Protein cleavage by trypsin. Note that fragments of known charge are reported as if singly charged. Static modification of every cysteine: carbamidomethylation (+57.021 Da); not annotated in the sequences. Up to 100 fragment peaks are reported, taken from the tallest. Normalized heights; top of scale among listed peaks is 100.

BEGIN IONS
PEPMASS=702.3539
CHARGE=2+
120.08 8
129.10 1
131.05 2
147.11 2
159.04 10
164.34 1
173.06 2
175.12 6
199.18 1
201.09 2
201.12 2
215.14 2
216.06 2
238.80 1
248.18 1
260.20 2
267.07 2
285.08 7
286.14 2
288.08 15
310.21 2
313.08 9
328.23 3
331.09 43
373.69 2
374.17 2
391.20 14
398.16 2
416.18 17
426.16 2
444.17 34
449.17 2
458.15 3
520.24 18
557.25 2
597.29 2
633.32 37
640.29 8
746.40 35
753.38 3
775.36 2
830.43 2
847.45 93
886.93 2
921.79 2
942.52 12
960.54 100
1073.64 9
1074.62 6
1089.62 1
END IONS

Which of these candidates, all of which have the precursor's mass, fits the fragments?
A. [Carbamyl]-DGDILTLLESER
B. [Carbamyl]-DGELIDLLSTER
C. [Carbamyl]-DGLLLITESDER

It is A, [Carbamyl]-DGDILTLLESER.

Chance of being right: 0.85
Interpreted peaks: 175.12 y1+, 391.20 y3+, 520.24 y4+, 633.32 y5+, 746.40 y6+, 847.45 y7+, 960.54 y8+, 159.04 b1+, 216.06 b2+, 331.09 b3+, 444.17 b4+, 557.25 b5+, 374.17 y3-NH3+, 830.43 y7-NH3+, 942.52 y8-H2O+, 313.08 b3-H2O+, 426.16 b4-H2O+, 640.29 b6-H2O+, 753.38 b7-H2O+, 131.05 a1+, 416.18 a4+, 173.06 int(GD), 215.14 int(LT), 286.14 int(GDI), 310.21 int(ILT-H2O), 328.23 int(ILT)